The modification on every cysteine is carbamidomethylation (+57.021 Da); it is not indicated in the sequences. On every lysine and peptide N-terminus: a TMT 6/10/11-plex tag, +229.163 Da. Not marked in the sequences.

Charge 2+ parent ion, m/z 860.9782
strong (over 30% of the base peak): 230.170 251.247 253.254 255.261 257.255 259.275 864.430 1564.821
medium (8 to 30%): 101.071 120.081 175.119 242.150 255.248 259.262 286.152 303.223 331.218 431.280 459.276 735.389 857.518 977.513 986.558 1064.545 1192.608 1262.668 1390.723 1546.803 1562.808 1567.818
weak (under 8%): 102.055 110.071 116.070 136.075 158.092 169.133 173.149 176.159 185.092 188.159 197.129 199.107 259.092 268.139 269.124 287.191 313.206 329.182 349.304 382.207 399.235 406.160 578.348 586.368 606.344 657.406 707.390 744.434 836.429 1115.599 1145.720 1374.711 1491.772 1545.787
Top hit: TQFEELSAGLLQR - 0.99
Elemental formula: C73[13C]4H126N19[15N]O24
Calculated monoisotopic mass: 1719.9358 Da
Residues whose order the peaks leave open: L10-Q12
Fragment matches: 101.071 [immonium Q], 102.055 [immonium E], 120.081 [immonium F], 158.092 [y1-NH3], 175.119 [y1], 230.170 [tag ion], 242.150 [int AGL], 286.152 [y2-NH3], 303.223 [a1], 329.182 [int LSAG], 331.218 [b1], 399.235 [y3-NH3], 406.160 [int FEE], 431.280 [a2], 459.276 [b2], 578.348 [a3], 586.368 [y5], 606.344 [b3], 657.406 [y6], 707.390 [a4], 735.389 [b4], 744.434 [y7], 836.429 [a5], 857.518 [y8], 864.430 [b5], 977.513 [b6], 986.558 [y9], 1064.545 [b7], 1115.599 [y10], 1192.608 [b9], 1262.668 [y11], 1390.723 [y12]

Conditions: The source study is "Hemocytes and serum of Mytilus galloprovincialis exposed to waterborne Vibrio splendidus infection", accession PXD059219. The sample is from Mytilus galloprovincialis. Conditions of this sample: run type: fraction series; material: hemocytes; tmt mix: 5 control and 5 Vibrio splendidus infected pools; fraction: high pH fraction 5. Enzyme: trypsin. The mass spectrometer used for acquisition was LTQ Orbitrap Elite.